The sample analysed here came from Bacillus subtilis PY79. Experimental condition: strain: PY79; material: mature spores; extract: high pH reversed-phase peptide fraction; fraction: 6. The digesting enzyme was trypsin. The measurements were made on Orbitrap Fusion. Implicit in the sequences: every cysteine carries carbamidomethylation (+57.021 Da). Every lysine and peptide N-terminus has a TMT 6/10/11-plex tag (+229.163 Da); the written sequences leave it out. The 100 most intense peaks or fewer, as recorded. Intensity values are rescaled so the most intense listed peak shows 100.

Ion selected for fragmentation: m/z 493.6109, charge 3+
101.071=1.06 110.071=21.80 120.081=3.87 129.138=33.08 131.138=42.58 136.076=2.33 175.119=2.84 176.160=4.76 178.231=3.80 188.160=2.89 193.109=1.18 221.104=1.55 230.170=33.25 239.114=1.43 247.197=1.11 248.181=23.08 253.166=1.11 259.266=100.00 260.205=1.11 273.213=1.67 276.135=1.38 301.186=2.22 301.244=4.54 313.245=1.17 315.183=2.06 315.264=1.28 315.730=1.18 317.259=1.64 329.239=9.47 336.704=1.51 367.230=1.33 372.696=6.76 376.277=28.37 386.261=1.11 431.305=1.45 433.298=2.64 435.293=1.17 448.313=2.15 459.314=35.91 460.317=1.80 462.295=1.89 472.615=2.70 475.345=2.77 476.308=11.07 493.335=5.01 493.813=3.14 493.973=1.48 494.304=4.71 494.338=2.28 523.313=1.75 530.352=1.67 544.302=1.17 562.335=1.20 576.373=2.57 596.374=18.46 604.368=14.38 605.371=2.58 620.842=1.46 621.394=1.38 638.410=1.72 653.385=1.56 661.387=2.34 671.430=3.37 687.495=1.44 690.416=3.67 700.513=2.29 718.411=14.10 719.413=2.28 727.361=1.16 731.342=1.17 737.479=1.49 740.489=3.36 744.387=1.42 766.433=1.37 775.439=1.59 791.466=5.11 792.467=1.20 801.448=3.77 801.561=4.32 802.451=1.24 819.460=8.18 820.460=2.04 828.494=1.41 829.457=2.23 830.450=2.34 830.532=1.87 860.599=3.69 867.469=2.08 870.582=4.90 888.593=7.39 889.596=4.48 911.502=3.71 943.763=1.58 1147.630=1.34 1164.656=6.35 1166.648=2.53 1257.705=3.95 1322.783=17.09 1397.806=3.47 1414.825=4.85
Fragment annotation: immonium Q at 101.071; immonium H at 110.071; immonium F at 120.081; reporter ion at 129.138; reporter ion at 131.138; tag ion at 230.170; a1 at 301.244; b1 at 329.239; y4-NH3^2 at 372.696; y1 at 376.277; a2 at 448.313; y2-CH4SO at 459.314; y2-CH4SO+i at 460.317; b2 at 476.308; y2 at 523.313; a3 at 576.373; y3-CH4SO at 596.374; b3 at 604.368; b3+i at 605.371; a4 at 690.416; b4 at 718.411; b4+i at 719.413; y4-NH3 at 744.387; a5 at 791.466; a5+i at 792.467; b5-H2O at 801.448; b5-H2O+i at 802.451; b5 at 819.460; b5+i at 820.460
Ranking: {"VFQNTHM[Oxidation]K": 0.99}
Modifications: oxidation on M7; Error: -0.6 ppm; Explained intensity: 51%; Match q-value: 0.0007; Source protein: ComE operon protein 4 (comER, P39696); Organism: Bacillus subtilis; Observed mass: 1477.811 Da